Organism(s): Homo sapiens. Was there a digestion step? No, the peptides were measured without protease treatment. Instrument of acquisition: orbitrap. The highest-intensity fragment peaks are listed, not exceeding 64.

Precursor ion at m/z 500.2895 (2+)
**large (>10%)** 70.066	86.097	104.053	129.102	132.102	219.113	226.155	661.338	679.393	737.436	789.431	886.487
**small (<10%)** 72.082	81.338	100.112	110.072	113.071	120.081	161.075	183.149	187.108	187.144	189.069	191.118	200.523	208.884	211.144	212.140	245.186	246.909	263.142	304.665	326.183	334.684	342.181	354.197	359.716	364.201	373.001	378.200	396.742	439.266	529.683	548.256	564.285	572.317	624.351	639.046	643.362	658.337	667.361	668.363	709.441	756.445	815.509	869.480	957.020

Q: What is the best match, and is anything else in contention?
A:
#1 LPKPPFGML (0.99)

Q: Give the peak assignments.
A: Imm-P 70.066, Imm-L/I 86.097, Imm-M 104.053, Imm-F 120.081, y1 132.102, internal GM-CO 161.075, a2 183.149, internal GM 189.069, b2 211.144, internal PK 226.155, y2 263.142, internal PPF 342.181, y5 564.285, internal PKPPFG 624.351, y6 661.338, a7 709.441, b7 737.436, y7 789.431, y8 886.487

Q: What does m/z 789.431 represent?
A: m/z 789.431 corresponds to y7, i.e. the last 7 residues (KPPFGML), charge 1+.

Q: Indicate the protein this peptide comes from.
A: Zinc finger protein 281 (ZNF281, Q9Y2X9), residues 732 to 740.